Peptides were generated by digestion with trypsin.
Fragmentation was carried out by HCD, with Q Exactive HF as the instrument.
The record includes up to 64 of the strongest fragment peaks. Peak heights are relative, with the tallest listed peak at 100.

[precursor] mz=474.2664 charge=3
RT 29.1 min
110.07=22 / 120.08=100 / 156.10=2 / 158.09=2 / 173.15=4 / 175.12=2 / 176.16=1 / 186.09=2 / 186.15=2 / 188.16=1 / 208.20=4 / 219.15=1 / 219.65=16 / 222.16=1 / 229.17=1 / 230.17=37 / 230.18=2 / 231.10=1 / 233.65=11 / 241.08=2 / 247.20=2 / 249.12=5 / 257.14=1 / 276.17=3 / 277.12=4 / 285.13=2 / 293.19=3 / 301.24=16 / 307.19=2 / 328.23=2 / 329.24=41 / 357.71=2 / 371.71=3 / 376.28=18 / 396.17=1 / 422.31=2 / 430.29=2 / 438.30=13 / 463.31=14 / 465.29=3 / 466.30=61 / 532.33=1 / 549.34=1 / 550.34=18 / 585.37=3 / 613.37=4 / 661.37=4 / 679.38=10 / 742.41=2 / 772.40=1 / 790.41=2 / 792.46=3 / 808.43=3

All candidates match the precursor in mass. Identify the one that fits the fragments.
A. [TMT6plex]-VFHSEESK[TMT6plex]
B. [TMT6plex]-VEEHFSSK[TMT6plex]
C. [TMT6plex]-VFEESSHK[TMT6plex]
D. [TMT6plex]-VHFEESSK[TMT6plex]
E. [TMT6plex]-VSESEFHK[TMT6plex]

Final answer: D, [TMT6plex]-VHFEESSK[TMT6plex]. Matched ions (b and y): 6 for A, 4 for B, 2 for C, 12 for D and 2 for E.

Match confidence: 99%
Assigned peaks:
110.07 → imm H
120.08 → imm F
230.17 → intact tag
233.65 → b2^2+
249.12 → FE-28 internal
257.14 → HF-28 internal
277.12 → FE internal
285.13 → HF internal
301.24 → a1
307.19 → b3^2+
329.24 → b1
371.71 → b4^2+
376.28 → y1
438.30 → a2
463.31 → y2
466.30 → b2
532.33 → y3-18
550.34 → y3
585.37 → a3
613.37 → b3
661.37 → y4-18
679.38 → y4
742.41 → b4
790.41 → y5-18
808.43 → y5